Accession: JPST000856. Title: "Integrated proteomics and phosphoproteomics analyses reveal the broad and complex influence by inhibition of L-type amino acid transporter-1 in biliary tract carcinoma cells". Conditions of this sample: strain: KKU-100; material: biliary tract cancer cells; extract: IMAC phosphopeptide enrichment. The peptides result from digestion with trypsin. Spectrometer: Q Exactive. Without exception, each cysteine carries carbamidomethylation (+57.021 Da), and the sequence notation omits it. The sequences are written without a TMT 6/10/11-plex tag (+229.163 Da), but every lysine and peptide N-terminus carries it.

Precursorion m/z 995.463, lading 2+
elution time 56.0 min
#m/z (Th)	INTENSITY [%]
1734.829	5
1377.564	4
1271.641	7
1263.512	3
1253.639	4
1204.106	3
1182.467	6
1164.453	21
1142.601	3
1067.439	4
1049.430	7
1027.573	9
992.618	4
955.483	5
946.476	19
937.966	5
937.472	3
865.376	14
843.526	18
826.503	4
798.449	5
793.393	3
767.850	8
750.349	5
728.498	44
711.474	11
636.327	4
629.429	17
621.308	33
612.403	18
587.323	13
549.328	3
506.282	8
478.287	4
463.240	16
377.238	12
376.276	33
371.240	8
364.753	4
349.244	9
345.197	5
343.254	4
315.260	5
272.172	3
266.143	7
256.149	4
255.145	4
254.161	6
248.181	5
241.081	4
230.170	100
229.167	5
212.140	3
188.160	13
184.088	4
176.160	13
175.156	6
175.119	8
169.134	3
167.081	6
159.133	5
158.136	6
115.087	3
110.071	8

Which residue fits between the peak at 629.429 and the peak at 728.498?
For a gap of 99.069, the match is valine (V), with residue mass 99.068.

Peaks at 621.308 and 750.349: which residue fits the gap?
The spacing comes out at 129.041. That corresponds to glutamate (E), residue mass 129.043.

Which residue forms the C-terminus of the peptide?
K = lysine.

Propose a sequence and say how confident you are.
FEDEDS[Phospho]DDVPRK
Assignment confidence: almost certain

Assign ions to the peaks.
| m/z | ion |
|---|---|
| 230.170 | tag ion |
| 254.161 | internal-PR |
| 349.244 | a1 |
| 376.276 | y1 |
| 377.238 | b1 |
| 478.287 | a2 |
| 506.282 | b2 |
| 612.403 | y3-NH3 |
| 621.308 | b3 |
| 629.429 | y3 |
| 636.327 | y9-H3PO4^2 |
| 711.474 | y4-NH3 |
| 728.498 | y4 |
| 750.349 | b4 |
| 826.503 | y5-NH3 |
| 843.526 | y5 |
| 865.376 | b5 |
| 946.476 | precursor-H3PO4^2 |
| 1027.573 | y7-H3PO4 |
| 1049.430 | b7-H3PO4 |
| 1142.601 | y8-H3PO4 |
| 1164.453 | b8-H3PO4 |
| 1263.512 | b9-H3PO4 |
| 1271.641 | y9-H3PO4 |